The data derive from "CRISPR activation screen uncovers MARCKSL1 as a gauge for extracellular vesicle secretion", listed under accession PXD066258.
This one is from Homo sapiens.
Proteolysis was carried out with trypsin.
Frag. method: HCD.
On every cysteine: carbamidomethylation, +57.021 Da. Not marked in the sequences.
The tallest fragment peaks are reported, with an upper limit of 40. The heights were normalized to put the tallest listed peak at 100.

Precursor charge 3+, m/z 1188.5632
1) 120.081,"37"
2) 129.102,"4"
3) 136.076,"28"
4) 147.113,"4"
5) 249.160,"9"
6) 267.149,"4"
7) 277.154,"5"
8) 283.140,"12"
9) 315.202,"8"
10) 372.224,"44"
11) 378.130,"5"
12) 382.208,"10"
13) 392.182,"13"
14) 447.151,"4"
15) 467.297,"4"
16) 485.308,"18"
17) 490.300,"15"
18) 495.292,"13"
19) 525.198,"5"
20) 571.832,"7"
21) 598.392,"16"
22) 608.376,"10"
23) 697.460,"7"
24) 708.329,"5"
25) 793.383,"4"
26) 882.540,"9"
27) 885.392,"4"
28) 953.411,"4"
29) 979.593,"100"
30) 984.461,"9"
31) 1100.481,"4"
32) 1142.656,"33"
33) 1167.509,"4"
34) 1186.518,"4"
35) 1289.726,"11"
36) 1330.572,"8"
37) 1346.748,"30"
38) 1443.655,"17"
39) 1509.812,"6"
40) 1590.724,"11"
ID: LYDVCPHVSDSGLFFDDSYGFYPGQVLIGPAK
Chance of being right: 99%
PTMs: only the fixed ones; Chemical formula: C166H235N37O49S; Species: Homo sapiens; Measured neutral mass: 3562.668 Da; Stretches of unproven order: L1-Y2, V4-H7, S9-D10, S11-G12, F15-S18, G24-Q25, P30-A31
Explained peaks: 147.113 -> y1, 315.202 -> y3, 372.224 -> y4, 485.308 -> y5, 598.392 -> y6, 697.460 -> y7, 882.540 -> y9, 979.593 -> y10, 490.300 -> y10 2+, 1142.656 -> y11, 571.832 -> y11 2+, 1289.726 -> y12, 1346.748 -> y13, 1509.812 -> y14, 277.154 -> b2, 392.182 -> b3, 885.392 -> b7, 984.461 -> b8, 1186.518 -> b10, 1330.572 -> b12, 1443.655 -> b13, 1590.724 -> b14, 129.102 -> y1-H2O, 249.160 -> a2, 283.140 -> internal PGQ, 378.130 -> internal FDD, 382.208 -> internal PGQV, 495.292 -> internal PGQVL, 525.198 -> internal FFDD, 608.376 -> internal PGQVLI, 120.081 -> imm(F), 136.076 -> imm(Y)